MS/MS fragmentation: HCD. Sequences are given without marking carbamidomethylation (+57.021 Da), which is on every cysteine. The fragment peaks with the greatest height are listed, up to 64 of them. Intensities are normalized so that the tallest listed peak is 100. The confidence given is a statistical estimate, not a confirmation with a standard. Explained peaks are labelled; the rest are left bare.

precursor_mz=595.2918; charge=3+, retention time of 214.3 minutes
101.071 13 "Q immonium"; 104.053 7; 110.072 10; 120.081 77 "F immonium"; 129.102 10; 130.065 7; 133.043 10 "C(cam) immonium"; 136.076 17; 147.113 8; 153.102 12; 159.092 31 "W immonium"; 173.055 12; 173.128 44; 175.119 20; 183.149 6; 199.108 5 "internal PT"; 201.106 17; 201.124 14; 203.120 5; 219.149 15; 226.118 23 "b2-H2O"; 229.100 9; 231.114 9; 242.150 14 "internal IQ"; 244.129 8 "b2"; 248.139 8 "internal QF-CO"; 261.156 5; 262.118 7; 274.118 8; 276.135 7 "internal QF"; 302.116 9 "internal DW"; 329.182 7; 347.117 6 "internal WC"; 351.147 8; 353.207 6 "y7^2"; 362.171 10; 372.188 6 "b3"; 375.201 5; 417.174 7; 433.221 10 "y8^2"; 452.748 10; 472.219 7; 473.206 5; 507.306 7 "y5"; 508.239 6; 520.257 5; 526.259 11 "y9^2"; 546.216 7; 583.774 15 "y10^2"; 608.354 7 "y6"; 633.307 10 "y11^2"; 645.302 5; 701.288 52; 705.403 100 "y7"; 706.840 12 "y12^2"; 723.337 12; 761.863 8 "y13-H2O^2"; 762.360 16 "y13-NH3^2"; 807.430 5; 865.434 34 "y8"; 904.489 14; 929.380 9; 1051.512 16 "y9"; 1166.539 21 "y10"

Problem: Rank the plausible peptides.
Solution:
1. (carb)-SIQFVDWCPTGFKVG 0.99

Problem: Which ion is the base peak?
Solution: The peak at m/z 705.403 is assigned to y7, which represents the last 7 residues (PTGFKVG), charge 1+.

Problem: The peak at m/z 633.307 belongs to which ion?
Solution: It is y11^2 at m/z 633.307: the last 11 residues (VDWCPTGFKVG), charge 2+.

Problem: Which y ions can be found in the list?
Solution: y5, y6, y7, y8, y9, y10, y11 and y12.

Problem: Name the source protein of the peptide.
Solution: Tubulin alpha-1B chain (TUBA1B, P68363), residues 340 to 354 (not unique: other genes encoding it, 1).